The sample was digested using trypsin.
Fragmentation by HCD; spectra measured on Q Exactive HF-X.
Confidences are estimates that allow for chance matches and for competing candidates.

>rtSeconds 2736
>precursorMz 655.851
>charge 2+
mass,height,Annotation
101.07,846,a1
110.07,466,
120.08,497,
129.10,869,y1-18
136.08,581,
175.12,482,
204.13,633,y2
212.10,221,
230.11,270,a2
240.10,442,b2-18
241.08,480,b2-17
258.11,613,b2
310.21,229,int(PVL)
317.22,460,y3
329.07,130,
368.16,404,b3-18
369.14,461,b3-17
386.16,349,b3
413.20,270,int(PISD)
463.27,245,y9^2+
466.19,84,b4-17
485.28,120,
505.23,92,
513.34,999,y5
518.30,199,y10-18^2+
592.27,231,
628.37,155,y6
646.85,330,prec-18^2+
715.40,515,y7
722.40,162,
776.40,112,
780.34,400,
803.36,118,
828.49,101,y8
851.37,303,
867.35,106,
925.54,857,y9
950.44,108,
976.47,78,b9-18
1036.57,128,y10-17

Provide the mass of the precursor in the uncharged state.
1309.687 Da, obtained as 2 × (m/z − 1.00728).

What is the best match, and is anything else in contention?
QEQPISDPVLGK (secure)

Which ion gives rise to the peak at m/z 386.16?
What appears at m/z 386.16 is b3, namely the first 3 residues (QEQ), charge 1+.